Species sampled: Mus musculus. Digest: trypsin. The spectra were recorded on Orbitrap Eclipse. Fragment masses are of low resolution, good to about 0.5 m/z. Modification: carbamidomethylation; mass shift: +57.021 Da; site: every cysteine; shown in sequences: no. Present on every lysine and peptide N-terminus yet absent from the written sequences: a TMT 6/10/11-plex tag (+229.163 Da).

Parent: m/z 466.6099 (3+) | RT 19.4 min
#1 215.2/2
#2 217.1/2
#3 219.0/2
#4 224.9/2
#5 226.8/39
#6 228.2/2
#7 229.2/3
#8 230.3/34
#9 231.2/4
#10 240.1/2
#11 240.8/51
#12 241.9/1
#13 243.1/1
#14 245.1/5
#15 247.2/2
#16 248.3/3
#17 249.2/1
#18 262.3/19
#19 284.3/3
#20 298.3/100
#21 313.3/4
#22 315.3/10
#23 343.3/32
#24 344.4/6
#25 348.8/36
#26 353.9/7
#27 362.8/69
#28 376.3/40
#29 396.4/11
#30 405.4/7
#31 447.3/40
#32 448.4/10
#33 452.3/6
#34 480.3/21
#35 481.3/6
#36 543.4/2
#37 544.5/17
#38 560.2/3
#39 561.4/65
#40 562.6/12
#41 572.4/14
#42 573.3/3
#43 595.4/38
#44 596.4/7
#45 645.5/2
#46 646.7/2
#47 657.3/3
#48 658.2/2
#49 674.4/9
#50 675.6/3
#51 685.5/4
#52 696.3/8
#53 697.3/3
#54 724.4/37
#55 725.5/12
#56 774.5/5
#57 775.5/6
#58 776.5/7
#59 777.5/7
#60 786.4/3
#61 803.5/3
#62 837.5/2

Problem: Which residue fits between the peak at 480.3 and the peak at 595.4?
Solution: It works out to 115.1, which fits aspartate (D) (residue mass 115.0).

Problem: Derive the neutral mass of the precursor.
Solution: In daltons, 1396.808, from (m/z − 1.00728) × 3.

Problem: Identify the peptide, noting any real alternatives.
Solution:
  LHDEINAK [99%]

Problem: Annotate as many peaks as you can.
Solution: y1+ at 376.3, y2+ at 447.3, y3+ at 561.4, y4+ at 674.4, y5+ at 803.5, b1+ at 343.3, b2+ at 480.3, b2++ at 240.8, b3+ at 595.4, b3++ at 298.3, b4+ at 724.4, b4++ at 362.8, b5+ at 837.5, y5-NH3+ at 786.4, a1+ at 315.3, a2+ at 452.3, y2+ iso1 at 448.4, b2+ iso1 at 481.3, y3+ iso1 at 562.6, b3+ iso1 at 596.4, y4+ iso1 at 675.6, b4+ iso1 at 725.5

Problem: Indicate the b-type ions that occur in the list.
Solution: b1, b2, b3, b4 and b5.